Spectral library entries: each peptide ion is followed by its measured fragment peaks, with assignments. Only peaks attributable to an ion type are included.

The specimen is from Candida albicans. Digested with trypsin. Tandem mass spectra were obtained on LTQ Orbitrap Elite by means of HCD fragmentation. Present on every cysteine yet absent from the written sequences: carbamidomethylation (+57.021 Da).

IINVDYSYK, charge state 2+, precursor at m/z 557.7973
129.103(100) = y1-H2O
130.087(38) = y1-NH3
136.077(64) = Imm-Y
147.114(64) = y1
199.182(91) = a2
227.177(22) = b2
310.178(14) = y2
329.148(16) = y5-H2O^2
397.212(20) = y3
560.269(17) = y4
888.411(33) = y7
Confidence in the match: confident

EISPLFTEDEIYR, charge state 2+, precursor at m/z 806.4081
102.056(8) = a1
120.082(100) = Imm-F
136.076(46) = Imm-Y
175.120(19) = y1
215.140(49) = a2
225.125(9) = b2-H2O
243.134(13) = b2
298.178(15) = internal ISP
312.157(15) = b3-H2O
580.314(17) = y4
641.826(11) = y10^2
695.339(14) = y5
824.383(15) = y6
925.432(50) = y7
1072.501(60) = y8
1185.587(17) = y9
1282.641(31) = y10
1369.674(15) = y11
Confidence in the match: probable

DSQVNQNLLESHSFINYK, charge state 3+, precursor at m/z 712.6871
101.072(100) = Imm-Q
102.056(6) = Imm-E
110.072(24) = Imm-H
120.082(35) = Imm-F
129.103(30) = y1-H2O
130.087(15) = y1-NH3
136.077(26) = Imm-Y
147.114(29) = y1
175.072(26) = a2
185.057(21) = b2-H2O
198.089(7) = internal SQ-H2O
200.141(14) = internal QV-CO
203.068(18) = b2
215.140(9) = internal LE-CO
216.099(9) = internal SQ
225.100(8) = internal SH
228.135(13) = internal QV
233.166(23) = internal FI-CO
243.110(27) = internal NQ
243.135(9) = internal LE
261.161(17) = internal FI
310.178(18) = y2
313.116(36) = b3-H2O
331.126(27) = b3
357.153(13) = internal NQN
407.195(7) = y3-NH3
424.220(17) = y3
430.196(7) = b4
470.238(9) = internal QVNQ
537.308(8) = y4
619.320(7) = y10^2
684.381(7) = y5
732.883(7) = y12^2
771.409(15) = y6
788.395(7) = y13-NH3^2
853.933(13) = y14^2
908.466(12) = y7
995.500(17) = y8
1124.544(20) = y9
1237.629(17) = y10
Confidence in the match: confident

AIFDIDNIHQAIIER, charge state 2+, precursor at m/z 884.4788
101.072(11) = Imm-Q
110.072(18) = Imm-H
120.082(74) = Imm-F
157.135(95) = a2
175.120(36) = y1
185.130(71) = b2
201.125(8) = internal DI-CO
229.119(8) = internal DI
235.108(6) = internal FD-CO
263.105(21) = internal FD
304.163(16) = y2
332.200(9) = b3
343.164(8) = internal IDN
376.190(12) = internal IFD
417.248(28) = y3
433.749(14) = y7^2
447.227(40) = b4
491.217(12) = internal FDID
530.337(19) = y4
532.317(6) = a5
560.309(6) = b5
601.370(31) = y5
604.826(10) = y10^2
661.374(13) = y11^2
675.329(6) = b6
712.405(7) = y6-NH3
729.431(48) = y6
783.906(9) = y13-NH3^2
789.379(6) = b7
792.416(29) = y13^2
866.489(100) = y7
875.970(10) = p-NH3^2
902.463(7) = b8
979.573(24) = y8
1039.524(8) = b9
1093.619(33) = y9
1191.613(7) = y10-NH3
1208.644(57) = y10
1238.618(7) = b11
1321.735(15) = y11
1436.760(18) = y12
1437.760(20) = y12 iso1
1583.822(19) = y13
Confidence in the match: confident

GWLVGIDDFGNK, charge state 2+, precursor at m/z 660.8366
120.082(18) = Imm-F
129.103(18) = y1-H2O
130.087(6) = y1-NH3
143.119(6) = internal GI-CO
147.114(12) = y1
159.093(47) = Imm-W
171.114(4) = internal GI
185.166(11) = internal LV-CO
213.161(3) = internal LV
216.115(29) = a2
244.110(100) = b2
261.157(6) = y2
286.144(6) = internal GID
318.179(11) = y3
357.195(21) = b3
435.152(3) = internal DDFG
465.248(14) = y4
580.276(7) = y5
695.304(9) = y6
808.389(5) = y7
848.387(2) = y8-NH3
865.410(34) = y8
964.480(18) = y9
1077.564(5) = y10
Confidence in the match: confident

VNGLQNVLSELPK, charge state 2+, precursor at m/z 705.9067
101.072(23) = Imm-Q
129.103(32) = y1-H2O
130.087(18) = y1-NH3
147.114(40) = y1
186.124(14) = a2
197.093(15) = b2-NH3
214.120(48) = b2
226.156(17) = y2-H2O
244.167(100) = y2
253.132(11) = b3-H2O
271.142(78) = b3
285.158(18) = internal NGL
312.157(12) = internal LSE-H2O
330.168(13) = internal LSE
357.253(18) = y3
573.330(31) = y5
686.414(34) = y6
785.487(15) = y7
899.524(33) = y8
1010.564(15) = y9-NH3
1027.586(35) = y9
1197.699(14) = y11
Confidence in the match: confident